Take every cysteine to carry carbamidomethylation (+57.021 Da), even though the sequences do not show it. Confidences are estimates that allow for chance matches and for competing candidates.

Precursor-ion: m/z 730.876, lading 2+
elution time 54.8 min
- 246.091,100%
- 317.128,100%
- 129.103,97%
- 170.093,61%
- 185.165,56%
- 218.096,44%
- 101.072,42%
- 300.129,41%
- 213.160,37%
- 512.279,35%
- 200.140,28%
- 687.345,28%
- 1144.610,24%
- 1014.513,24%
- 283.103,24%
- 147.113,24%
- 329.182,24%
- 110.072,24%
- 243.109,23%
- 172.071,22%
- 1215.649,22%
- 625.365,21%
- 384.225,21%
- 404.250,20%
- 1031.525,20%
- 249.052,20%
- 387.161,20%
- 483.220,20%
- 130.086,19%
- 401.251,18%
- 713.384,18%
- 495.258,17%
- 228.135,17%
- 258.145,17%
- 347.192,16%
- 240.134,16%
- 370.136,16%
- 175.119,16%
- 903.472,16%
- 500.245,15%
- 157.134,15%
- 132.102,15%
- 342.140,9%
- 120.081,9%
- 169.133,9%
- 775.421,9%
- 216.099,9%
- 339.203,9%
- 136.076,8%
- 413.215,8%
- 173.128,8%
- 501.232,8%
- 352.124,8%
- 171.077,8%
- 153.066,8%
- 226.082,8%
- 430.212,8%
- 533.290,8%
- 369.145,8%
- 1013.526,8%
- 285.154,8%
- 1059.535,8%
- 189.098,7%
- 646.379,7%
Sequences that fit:
* NMAIQQELEKEK - firm, 99%
Modifications: none; Chemical formula: C61H105N17O22S; Calculated monoisotopic mass: 1459.7341 Da; Explained intensity: 43%; Bond coverage: 9 of 11; Protein: STAM-binding protein (STAMBP, O95630); Protein positions: 135-146; Taxon: Homo sapiens
Ion assignments:
246.09  b2
317.13  b3
129.10  y1-H2O
218.10  a2
101.07  Imm-Q
1144.61  y9
1014.51  y8-NH3
147.11  y1
1215.65  y10
404.25  y3
1031.53  y8
130.09  y1-NH3
258.15  y2-H2O
903.47  y7
775.42  y6
430.21  b4
533.29  y4
1013.53  y8-H2O
646.38  y5

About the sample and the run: Organism of origin: Homo sapiens. Experimental condition: material: colon mucosa biopsy; clinical group: rheumatoid arthritis, gastrointestinal healthy; method: label-free LC-MS/MS, Q Exactive Plus, positive DDA. Enzyme: trypsin. Fragmentation was carried out by HCD.